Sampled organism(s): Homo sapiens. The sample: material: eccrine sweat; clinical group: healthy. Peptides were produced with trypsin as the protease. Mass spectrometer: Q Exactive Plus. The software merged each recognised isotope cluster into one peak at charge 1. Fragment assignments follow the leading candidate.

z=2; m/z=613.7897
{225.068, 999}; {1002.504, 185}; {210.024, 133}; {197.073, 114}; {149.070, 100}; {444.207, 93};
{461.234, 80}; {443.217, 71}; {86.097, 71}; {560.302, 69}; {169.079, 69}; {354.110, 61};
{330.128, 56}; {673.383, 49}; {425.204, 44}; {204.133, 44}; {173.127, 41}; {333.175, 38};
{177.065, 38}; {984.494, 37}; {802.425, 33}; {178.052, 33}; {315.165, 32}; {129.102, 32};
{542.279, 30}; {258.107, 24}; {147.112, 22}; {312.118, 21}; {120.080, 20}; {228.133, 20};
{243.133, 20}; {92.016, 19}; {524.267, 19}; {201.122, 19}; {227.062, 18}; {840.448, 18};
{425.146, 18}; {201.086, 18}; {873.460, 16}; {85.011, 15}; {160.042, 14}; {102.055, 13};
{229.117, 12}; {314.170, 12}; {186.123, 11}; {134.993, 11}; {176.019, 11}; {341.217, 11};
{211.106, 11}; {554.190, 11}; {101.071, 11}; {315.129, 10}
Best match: not identified